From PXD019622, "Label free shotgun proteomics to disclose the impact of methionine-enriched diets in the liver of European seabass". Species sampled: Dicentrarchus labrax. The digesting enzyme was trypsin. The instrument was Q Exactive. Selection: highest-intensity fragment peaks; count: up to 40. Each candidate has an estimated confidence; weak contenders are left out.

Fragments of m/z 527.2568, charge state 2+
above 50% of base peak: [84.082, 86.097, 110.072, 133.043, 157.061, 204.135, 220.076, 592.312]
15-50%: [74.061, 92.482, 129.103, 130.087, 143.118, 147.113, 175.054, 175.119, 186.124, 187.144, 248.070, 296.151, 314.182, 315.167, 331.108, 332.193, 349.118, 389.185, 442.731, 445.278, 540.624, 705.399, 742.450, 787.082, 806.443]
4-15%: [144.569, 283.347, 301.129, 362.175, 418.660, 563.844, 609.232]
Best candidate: C(+57.02)STIM(+15.99)IQGK (99%)
Mods: carbamidomethylation on C1 and oxidation on M5; Calculated mass: 1052.4995 Da; Explained intensity: 68%; Bonds covered: 7 of 8; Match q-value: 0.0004; Neutral mass: 1052.499 Da
Peaks accounted for:
ion	m/z
immonium T	74.061
immonium K-NH3	84.082
immonium L/I	86.097
y1-H2O	129.103
y1-NH3	130.087
a1	133.043
y1	147.113
y2-H2O	186.124
y2	204.135
a2	220.076
b2	248.070
y3-H2O	314.182
y3-NH3	315.167
b3-H2O	331.108
y3	332.193
b3	349.118
int(TIM(+15.99))	362.175
int(M(+15.99)IQ)	389.185
y4	445.278
y5	592.312
y6	705.399
y7-CH4SO	742.450
y7	806.443